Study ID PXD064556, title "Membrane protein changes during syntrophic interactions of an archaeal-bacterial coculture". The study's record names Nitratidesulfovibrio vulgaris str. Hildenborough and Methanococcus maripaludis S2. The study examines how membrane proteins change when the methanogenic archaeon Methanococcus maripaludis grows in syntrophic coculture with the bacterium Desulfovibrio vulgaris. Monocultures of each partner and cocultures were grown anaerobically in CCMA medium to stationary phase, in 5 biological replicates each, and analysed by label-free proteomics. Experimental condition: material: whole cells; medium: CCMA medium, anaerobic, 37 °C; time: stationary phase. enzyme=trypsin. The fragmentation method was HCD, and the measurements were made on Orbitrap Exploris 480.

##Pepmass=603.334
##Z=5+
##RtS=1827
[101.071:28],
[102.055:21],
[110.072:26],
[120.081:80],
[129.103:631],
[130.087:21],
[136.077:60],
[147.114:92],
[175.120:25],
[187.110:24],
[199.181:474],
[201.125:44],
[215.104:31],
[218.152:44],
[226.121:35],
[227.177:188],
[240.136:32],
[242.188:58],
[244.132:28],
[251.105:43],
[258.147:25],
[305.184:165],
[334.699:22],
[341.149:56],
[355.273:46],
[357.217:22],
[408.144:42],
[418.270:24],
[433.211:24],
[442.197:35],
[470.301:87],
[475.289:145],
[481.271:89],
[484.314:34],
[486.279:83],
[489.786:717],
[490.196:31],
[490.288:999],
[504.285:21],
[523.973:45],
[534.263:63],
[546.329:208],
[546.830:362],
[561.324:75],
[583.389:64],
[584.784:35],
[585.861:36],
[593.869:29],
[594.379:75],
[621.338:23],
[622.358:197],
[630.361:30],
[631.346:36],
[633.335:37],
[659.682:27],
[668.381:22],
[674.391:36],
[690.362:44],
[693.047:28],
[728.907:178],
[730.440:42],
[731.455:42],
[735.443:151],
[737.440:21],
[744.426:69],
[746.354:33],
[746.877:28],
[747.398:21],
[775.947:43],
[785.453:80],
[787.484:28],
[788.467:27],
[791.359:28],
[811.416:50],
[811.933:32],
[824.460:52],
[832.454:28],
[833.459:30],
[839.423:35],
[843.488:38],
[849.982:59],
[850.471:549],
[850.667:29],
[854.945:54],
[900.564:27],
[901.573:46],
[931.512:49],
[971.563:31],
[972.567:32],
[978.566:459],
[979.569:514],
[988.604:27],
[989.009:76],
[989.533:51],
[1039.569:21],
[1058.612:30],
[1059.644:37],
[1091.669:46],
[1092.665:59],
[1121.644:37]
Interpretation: LIGVTPQDIVDYELPTHPLKDHDIKR
Estimated confidence: 90%
Close rivals: nothing close
Modified residues: none | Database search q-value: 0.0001 | Protein: Type 2 DNA topoisomerase 6 subunit A (top6A, Q6LXB5) | Organism: Methanococcus maripaludis | Observed mass: 3011.634 Da | Residues whose order the peaks leave open: G3-T5, Q7-D8, I9-V10, P15-H17, P18-D21, H22-K25
Ions assigned:
101.071: imm Q
102.055: imm E
110.072: imm H
136.077: imm Y
175.120: y1
199.181: a2
227.177: b2
334.699: y5 2+
484.314: b5
486.279: y12 3+
504.285: y8-NH3 2+
523.973: y13 3+
561.324: y9 2+
621.338: y15 3+
659.682: y16 3+
668.381: y5
728.907: y12 2+
785.453: y13 2+
811.416: y20 3+
824.460: b8
849.982: y14 2+
931.512: y15 2+
989.009: y16 2+
1121.644: y9
Probably co-isolated: LLKDLFGISAK (2+, m/z 602.87): y1 147.114, y2 218.152, y3 305.184, b3 355.273, y4 418.270, b4 470.301, y5 475.289, b5 583.389, y6 622.358, y7 735.443, y8 850.471, b8 900.564, y9 978.566